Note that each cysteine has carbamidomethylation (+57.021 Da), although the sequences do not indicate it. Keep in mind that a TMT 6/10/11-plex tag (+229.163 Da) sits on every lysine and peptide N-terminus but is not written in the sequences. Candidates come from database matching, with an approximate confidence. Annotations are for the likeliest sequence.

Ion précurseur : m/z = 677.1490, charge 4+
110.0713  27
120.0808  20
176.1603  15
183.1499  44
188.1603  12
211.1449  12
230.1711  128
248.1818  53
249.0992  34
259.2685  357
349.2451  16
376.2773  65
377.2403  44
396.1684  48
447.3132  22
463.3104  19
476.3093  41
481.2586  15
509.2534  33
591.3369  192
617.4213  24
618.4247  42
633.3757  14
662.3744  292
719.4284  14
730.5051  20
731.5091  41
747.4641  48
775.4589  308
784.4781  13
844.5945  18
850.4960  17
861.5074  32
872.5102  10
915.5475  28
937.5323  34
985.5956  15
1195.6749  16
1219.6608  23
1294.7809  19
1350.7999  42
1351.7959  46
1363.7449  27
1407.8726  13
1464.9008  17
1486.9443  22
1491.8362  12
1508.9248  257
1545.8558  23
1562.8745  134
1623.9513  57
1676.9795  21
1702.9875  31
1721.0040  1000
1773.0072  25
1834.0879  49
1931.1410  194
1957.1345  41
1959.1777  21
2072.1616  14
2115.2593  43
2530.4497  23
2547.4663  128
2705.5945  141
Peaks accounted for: 376.2773 = y1 | 463.3104 = y2 | 719.4284 = y4 | 915.5475 = y6 | 1486.9443 = y9 | 1623.9513 = y10 | 1721.0040 = y11 | 1834.0879 = y12 | 1931.1410 = y13 | 377.2403 = b1 | 476.3093 = b2 | 591.3369 = b3 | 662.3744 = b4 | 775.4589 = b5 | 872.5102 = b6 | 985.5956 = b7 | 1219.6608 = b9 | 1702.9875 = y11-H2O | 349.2451 = a1 | 747.4641 = a5 | 2705.5945 = parent | 183.1499 = internal LP-CO | 211.1449 = internal LP | 120.0808 = imm F | 230.1711 = whole tag
Peptide matches:
#1 FVDALPIPDTLKPVQQSK, carrying a sodium ion in place of a proton (+21.982 Da) at an undetermined site | fairly confident
From protein: Laccase (cotA, P07788); Measured neutral mass: 2704.567 Da

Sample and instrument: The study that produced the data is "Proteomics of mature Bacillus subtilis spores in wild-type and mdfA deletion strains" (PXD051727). organism=Bacillus subtilis PY79. Sample conditions: strain: PY79; material: mature spores; extract: high pH reversed-phase peptide fraction; fraction: 7. Protease used: trypsin. The measurements were made on Orbitrap Fusion.